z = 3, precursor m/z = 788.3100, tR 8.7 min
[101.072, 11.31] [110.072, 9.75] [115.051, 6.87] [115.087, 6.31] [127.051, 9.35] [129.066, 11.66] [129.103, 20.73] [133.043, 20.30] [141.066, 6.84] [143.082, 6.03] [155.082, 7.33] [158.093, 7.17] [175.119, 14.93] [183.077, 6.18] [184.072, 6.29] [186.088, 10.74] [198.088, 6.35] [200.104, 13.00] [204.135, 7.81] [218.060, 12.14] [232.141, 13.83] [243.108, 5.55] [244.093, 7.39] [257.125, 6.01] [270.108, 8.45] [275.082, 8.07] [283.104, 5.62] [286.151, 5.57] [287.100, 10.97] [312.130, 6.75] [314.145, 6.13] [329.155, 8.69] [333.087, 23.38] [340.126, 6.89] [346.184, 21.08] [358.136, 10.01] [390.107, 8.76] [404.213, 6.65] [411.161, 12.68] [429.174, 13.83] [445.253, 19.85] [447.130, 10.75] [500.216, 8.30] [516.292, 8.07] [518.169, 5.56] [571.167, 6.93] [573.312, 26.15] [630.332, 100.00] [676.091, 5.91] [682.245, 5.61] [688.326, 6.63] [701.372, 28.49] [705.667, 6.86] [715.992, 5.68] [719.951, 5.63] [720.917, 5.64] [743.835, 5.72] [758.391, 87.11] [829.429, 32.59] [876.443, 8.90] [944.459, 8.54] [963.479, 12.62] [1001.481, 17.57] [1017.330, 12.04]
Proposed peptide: AAGGGDAGDDDDAGGC(cam)GDAGAGGAVNGR (99%)
Modified residues: carbamidomethylation on C16
Theoretical neutral mass: 2361.9112 Da
Precursor error: -1.3 ppm
Matched intensity: 73%
Bonds covered: 18 of 27
Source protein: B-cell lymphoma/leukemia 11B (BCL11B, Q9C0K0)
Position in protein: 627-654
Taxon: Homo sapiens
Measured neutral mass: 2361.908 Da
Fragment ions: 175.119: y1, 232.141: y2, 346.184: y3, 445.253: y4, 516.292: y5, 573.312: y6, 630.332: y7, 701.372: y8, 758.391: y9, 829.429: y10, 944.459: y11, 1001.481: y12, 143.082: b2, 200.104: b3, 257.125: b4, 314.145: b5, 429.174: b6, 500.216: b7, 158.093: y1-NH3, 329.155: y3-NH3, 411.161: b6-H2O, 115.087: a2, 286.151: a5, 101.072: AG-CO internal, 115.051: GG internal, 129.066: AG internal, 186.088: AGG internal, 218.060: GC(cam) internal, 243.108: AGGG internal, 244.093: GDA internal, 275.082: GGC(cam) internal, 287.100: GGGD internal, 333.087: C(cam)GD internal, 390.107: GC(cam)GD internal, 133.043: C(cam) immonium

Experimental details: Organism(s): Homo sapiens. Sample conditions: material: peripheral blood mononuclear cells; treatment: inflammatory stimulation; extract: nuclear proteins; method: Q Exactive LC-MS/MS. Proteins were digested with trypsin. These are HCD spectra.